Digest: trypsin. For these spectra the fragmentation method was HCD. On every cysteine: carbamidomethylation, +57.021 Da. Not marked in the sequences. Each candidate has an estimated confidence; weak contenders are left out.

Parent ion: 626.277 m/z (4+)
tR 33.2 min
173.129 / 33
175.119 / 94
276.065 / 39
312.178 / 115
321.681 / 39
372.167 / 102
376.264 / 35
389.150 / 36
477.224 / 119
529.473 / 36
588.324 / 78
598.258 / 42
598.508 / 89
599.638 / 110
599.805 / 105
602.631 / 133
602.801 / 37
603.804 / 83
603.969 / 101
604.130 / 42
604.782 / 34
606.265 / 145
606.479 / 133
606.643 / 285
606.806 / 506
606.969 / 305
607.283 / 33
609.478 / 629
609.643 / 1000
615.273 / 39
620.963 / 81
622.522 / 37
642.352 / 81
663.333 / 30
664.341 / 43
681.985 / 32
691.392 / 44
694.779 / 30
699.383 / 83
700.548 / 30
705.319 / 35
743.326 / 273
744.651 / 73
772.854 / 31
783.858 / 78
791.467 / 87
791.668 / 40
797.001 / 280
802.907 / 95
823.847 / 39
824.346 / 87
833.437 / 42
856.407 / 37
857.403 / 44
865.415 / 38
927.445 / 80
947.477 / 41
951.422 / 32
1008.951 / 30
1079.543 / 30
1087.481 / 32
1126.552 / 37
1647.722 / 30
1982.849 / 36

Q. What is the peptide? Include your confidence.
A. ICDVNHRDNAGYCALHEACAR (almost certain)

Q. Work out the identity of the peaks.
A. 175.119 y1 +R, 477.224 y4 +ACA, 606.265 y5 +E, 743.326 y6 +H, 372.167 y6 2+, 856.407 y7 +L, 927.445 y8 +A, 1087.481 y9 +C, 705.319 y18 3+, 797.001 y20 3+ +CD, 389.150 b3 +ICD, 598.258 b10 2+, 823.847 b14 2+

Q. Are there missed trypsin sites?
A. 1; cleavage was missed after R7.

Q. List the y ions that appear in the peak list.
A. y1, y4, y5, y6, y7, y8, y9, y18 and y20.

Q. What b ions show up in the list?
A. b3, b10 and b14.